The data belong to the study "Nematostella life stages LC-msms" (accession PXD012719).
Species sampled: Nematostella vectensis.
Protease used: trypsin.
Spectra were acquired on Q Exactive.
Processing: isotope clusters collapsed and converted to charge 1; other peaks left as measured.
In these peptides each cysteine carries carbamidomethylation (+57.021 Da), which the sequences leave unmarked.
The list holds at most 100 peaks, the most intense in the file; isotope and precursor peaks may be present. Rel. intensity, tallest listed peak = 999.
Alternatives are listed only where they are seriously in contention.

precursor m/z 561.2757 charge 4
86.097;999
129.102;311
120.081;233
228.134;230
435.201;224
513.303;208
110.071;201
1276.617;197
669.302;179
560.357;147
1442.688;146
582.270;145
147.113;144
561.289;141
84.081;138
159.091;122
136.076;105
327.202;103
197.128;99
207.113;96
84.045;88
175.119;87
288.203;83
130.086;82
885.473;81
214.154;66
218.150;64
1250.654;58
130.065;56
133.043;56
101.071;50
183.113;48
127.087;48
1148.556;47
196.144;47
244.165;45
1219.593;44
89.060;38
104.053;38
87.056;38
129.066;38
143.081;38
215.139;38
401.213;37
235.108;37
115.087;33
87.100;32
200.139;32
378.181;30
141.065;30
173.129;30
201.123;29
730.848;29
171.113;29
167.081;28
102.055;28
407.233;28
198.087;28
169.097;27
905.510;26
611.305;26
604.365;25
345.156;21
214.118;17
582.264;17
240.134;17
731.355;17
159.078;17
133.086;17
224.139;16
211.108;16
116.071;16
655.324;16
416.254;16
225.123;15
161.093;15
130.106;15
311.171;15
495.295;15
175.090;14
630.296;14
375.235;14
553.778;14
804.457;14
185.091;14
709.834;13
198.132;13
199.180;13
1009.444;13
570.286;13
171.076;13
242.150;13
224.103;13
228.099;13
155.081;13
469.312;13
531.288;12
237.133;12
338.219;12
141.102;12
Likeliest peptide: LNVVHNYGHGGAGPSLSFGCAK, secure, 99%
Elemental formula: C98H148N30O29S
Error: -0.5 ppm
Bonds covered: 12 of 21
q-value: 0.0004
Protein: FAD dependent oxidoreductase domain-containing protein (NEMVEDRAFT_v1g190461, A7SJI0)
Observed mass: 2241.074 Da
Order taken from the database: L1-N2, V4-G11, P14-S15
Peak identities:
ion	m/z
y(1)	147.113
y(2)	218.150
y(3)	378.181
y(4)	435.201
y(5)	582.270
y(6)	669.302
b(2)	228.134
b(3)	327.202
b(11)	1148.556
b(12)	1219.593
b(13)	1276.617
b(15) 2+	730.848
y(1)-H2O	129.102
y(1)-NH3	130.086
y(2)-NH3	201.123
b(2)-NH3	211.108
b(13)-NH3 2+	630.296
b(15)-H2O	1442.688
a(2)	200.139
int(GA-CO)	101.071
int(GP-CO)	127.087
int(GA)	129.066
int(GP)	155.081
int(PS-H2O)	167.081
int(PS)	185.091
int(SF-CO)	207.113
int(NV)	214.118
int(SF)	235.108
int(VH)	237.133
K-NH3 immonium	84.081
L/I immonium	86.097
N immonium	87.056
H immonium	110.071
F immonium	120.081
C(cam) immonium	133.043
Y immonium	136.076
L/I immonium isotope	87.100
y(1)-H2O isotope	130.106
b(15) 2+ isotope	731.355